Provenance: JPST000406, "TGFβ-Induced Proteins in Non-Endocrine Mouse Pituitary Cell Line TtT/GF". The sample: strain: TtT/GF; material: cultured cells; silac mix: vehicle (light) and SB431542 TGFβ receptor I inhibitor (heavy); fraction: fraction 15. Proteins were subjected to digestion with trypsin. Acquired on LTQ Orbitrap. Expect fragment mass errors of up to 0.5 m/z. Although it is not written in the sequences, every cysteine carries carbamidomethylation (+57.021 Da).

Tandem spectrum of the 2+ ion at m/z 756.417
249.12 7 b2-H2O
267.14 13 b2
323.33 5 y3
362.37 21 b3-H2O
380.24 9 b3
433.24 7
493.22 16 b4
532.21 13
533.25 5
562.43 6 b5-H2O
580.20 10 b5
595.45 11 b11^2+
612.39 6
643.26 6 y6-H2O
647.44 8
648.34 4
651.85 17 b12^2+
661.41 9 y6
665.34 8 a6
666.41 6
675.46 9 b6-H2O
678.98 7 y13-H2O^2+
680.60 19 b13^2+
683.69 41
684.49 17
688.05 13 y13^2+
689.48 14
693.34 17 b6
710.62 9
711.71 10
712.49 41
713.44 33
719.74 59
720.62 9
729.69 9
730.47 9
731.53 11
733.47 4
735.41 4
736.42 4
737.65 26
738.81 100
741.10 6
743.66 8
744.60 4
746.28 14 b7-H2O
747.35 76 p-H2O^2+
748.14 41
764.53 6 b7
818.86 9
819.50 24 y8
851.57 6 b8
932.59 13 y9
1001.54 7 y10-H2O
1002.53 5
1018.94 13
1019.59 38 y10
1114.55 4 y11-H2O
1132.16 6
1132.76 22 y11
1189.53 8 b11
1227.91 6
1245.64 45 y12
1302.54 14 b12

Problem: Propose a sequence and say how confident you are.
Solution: HELLSLASSNHLGK(+6.02)
Posterior probability: 0.99

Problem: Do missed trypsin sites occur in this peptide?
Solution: Missed cleavages: none.

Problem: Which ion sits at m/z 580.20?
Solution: That peak, m/z 580.20, is b5: the first 5 residues (HELLS), charge 1+.